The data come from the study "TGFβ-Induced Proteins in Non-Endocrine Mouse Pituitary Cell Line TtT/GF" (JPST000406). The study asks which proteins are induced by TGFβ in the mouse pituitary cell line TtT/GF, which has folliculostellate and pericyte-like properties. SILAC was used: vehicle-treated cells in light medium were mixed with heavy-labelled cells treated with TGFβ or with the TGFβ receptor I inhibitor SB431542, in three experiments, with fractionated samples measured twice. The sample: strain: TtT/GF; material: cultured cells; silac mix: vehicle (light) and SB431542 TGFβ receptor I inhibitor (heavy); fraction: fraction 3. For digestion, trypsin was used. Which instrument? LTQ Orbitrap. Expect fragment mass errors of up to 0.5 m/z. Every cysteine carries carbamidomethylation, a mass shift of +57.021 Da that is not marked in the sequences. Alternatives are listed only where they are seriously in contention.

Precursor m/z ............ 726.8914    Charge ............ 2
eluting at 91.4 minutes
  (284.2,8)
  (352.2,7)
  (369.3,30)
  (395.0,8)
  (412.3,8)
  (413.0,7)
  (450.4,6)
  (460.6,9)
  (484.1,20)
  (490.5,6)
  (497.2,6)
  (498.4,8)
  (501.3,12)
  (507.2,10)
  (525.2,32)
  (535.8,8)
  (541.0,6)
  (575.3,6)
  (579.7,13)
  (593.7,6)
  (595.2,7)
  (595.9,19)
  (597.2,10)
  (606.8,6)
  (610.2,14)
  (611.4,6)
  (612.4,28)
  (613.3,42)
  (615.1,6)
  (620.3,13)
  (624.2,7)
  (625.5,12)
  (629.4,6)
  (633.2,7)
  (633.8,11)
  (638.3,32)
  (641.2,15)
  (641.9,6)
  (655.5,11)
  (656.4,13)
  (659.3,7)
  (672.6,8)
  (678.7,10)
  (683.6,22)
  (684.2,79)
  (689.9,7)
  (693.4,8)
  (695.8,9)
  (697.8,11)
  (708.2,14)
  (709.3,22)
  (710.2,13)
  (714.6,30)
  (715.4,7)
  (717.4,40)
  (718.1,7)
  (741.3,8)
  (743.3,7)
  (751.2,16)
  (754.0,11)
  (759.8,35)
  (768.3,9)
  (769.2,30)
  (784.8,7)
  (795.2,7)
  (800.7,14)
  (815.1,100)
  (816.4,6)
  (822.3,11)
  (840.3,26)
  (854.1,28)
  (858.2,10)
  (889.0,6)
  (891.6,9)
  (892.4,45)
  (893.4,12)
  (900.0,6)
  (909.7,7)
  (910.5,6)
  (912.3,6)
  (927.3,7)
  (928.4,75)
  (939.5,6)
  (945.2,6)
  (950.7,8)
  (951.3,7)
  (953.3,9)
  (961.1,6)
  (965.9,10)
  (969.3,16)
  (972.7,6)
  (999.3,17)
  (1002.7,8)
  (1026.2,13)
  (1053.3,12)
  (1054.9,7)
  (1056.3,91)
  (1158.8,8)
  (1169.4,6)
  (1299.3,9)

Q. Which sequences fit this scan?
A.
  LGLLGALMAEDGMR(+6) - 99%

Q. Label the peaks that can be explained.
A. 369.3 -> y3 | 484.1 -> y4 | 613.3 -> y5 | 684.2 -> y6 | 815.1 -> y7 | 928.4 -> y8 | 999.3 -> y9 | 1056.3 -> y10 | 1169.4 -> y11 | 284.2 -> b3 | 525.2 -> b6 | 638.3 -> b7 | 769.2 -> b8 | 840.3 -> b9 | 969.3 -> b10 | 595.2 -> y5-H2O | 507.2 -> b6-H2O | 620.3 -> b7-H2O | 751.2 -> b8-H2O | 822.3 -> b9-H2O | 951.3 -> b10-H2O | 497.2 -> a6 | 717.4 -> p-H2O++

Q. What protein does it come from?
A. Sentrin-specific protease 3 (Senp3, Q9EP97), residues 191 to 204.

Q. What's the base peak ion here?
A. The ion y7 accounts for m/z 815.1: the last 7 residues (MAEDGMR), charge 1+.